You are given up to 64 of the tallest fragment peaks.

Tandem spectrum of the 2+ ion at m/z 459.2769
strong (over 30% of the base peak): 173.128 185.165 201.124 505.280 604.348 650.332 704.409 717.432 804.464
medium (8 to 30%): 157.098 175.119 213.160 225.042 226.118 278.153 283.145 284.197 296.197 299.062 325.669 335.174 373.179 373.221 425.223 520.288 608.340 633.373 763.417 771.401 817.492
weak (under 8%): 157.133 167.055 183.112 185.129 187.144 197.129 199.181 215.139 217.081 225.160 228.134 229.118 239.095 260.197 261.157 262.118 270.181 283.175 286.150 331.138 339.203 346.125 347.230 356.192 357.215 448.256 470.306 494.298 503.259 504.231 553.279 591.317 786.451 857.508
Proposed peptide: ISIVGIGMK
Certainty: near certain
Runners-up: none
Mods: none
Chemical formula: C41H76N10O11S
Calculated mass: 916.5416 Da
Error: -2.5 ppm
Measured neutral mass: 916.539 Da
Order not shown by the fragments: M8-K9
Fragment matches: 173.128 = a2, 183.112 = b2-18, 201.124 = b2, 228.134 = int GIG, 270.181 = int IVG, 278.153 = y2, 296.197 = b3-18, 335.174 = y3, 357.215 = int SIVG, 448.256 = y4, 505.280 = y5, 604.348 = y6, 717.432 = y7, 786.451 = y8-18, 804.464 = y8
Likely interfering peptide: VLAIFPTR, 2+, precursor 458.78. Ions: 175.119 = y1, 213.160 = b2, 284.197 = b3, 373.221 = y3, 520.288 = y4, 633.373 = y5, 704.409 = y6, 817.492 = y7

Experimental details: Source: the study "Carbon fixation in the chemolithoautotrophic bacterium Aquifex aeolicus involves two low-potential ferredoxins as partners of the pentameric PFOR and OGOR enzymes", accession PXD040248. Source organism: Aquifex aeolicus. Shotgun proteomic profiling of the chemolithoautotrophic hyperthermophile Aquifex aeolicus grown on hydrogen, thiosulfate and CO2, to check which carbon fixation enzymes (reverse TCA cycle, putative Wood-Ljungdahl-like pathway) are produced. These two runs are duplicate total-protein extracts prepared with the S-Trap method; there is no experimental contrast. Conditions of this sample: strain: VF5; material: cells; medium: SME mineral medium with thiosulfate under H2/CO2; time: late exponential phase; extract: total protein extract (5% SDS), S-Trap digestion. The proteins were cleaved with trypsin. Fragmentation by HCD; spectra measured on Q Exactive.